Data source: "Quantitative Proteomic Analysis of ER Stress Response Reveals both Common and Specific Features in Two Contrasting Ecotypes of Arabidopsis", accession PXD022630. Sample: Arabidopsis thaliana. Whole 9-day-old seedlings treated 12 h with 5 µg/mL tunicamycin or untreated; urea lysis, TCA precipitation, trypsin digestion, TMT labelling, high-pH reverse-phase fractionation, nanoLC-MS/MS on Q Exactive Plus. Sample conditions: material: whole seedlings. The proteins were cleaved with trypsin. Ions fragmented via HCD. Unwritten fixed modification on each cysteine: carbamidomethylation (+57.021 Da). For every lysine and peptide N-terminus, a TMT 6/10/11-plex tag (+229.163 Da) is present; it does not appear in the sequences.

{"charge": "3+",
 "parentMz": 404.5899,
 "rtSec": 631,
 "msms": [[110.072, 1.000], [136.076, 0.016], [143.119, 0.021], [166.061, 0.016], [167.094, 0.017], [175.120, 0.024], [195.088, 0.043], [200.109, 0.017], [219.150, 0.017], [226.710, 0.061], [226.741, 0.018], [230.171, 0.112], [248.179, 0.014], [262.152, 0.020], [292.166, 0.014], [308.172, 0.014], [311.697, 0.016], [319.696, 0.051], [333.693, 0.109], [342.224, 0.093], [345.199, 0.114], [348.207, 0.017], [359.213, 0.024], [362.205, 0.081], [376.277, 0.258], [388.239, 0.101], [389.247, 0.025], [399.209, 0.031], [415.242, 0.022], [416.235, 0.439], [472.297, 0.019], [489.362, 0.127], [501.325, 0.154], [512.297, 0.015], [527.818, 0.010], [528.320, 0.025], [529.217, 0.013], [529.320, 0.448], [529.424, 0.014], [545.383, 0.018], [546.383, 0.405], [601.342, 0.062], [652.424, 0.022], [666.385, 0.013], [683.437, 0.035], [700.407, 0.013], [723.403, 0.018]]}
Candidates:
1. DALHGIK, 80%
2. DALHGLK, 10%
Leucine and isoleucine cannot be told apart here.
Precursor neutral mass: 1210.748 Da
Ion assignments (top candidate): 110.072 = imm(H); 167.094 = int. HG-CO; 195.088 = int. HG; 230.171 = intact tag; 308.172 = int. LHG; 333.693 = b4++; 342.224 = y4++; 345.199 = b1; 362.205 = b5++; 376.277 = y1; 388.239 = a2; 389.247 = a2 isotope; 416.235 = b2; 489.362 = y2; 501.325 = a3; 529.320 = b3; 546.383 = y3; 666.385 = b4; 683.437 = y4; 723.403 = b5